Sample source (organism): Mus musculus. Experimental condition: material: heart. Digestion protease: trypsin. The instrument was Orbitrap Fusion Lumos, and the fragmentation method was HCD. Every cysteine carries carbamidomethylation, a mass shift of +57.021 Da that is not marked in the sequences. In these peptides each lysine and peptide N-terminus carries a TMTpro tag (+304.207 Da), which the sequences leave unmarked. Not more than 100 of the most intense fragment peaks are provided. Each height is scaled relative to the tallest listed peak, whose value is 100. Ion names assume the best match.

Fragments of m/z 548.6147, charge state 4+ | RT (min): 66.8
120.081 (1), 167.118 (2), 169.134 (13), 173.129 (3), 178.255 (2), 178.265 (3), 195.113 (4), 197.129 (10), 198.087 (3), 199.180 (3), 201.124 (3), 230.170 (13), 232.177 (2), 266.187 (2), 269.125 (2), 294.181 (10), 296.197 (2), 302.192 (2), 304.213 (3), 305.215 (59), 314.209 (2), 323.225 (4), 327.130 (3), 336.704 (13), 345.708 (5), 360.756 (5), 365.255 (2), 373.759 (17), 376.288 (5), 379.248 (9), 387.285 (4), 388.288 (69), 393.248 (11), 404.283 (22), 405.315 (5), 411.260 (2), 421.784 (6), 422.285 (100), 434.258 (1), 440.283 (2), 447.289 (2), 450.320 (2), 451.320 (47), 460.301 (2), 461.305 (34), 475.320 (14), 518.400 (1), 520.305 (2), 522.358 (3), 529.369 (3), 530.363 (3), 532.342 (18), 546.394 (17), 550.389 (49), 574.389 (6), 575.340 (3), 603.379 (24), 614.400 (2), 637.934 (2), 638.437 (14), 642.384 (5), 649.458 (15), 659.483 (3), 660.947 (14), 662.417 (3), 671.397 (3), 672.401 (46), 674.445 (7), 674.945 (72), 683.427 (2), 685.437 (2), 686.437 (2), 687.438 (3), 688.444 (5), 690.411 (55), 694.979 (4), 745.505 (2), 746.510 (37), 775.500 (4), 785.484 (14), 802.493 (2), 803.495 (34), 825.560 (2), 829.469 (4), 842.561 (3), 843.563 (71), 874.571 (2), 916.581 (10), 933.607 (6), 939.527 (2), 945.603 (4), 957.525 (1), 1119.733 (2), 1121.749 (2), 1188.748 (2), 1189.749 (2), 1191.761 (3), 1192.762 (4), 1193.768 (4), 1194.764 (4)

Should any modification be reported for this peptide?
No, none to report.

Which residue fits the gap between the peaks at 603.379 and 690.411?
Observed 87.032, residue mass 87.032, matched to serine (S).

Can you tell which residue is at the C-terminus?
K (lysine).

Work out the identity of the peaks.
* 451.32 = y1
* 550.39 = y2
* 649.46 = y3
* 746.51 = y4
* 373.76 = y4^2
* 843.56 = y5
* 422.29 = y5^2
* 638.44 = y6^2
* 694.98 = y7^2
* 530.36 = y9^3
* 404.28 = b1
* 475.32 = b2
* 532.34 = b3
* 603.38 = b4
* 690.41 = b5
* 803.50 = b6
* 916.58 = b7
* 674.95 = b8^2
* 672.40 = b5-18
* 785.48 = b6-18
* 376.29 = a1
* 662.42 = a5
* 775.50 = a6
* 167.12 = int. PP-28
* 169.13 = int. PV-28
* 173.13 = int. SL-28
* 195.11 = int. PP
* 197.13 = int. PV
* 201.12 = int. SL
* 294.18 = int. PPV
* 296.20 = int. PVV
* 314.21 = int. SLL
* 393.25 = int. PPVV
* 518.40 = int. LK-28
* 546.39 = int. LK
* 659.48 = int. LLK
* 305.22 = cleaved tag

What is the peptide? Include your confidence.
VAGASLLKPPVVK
Reliability: 99%

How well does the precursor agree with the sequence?
The deviation from the calculated m/z of 548.6144 is +0.5 ppm.

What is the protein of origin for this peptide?
Myosin-binding protein C, cardiac-type (Mybpc3, O70468), residues 176 to 188.

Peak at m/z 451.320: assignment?
The ion observed at m/z 451.320 is y1. It represents the last residue (K), charge 1+.

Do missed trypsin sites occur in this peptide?
Missed sites: 0.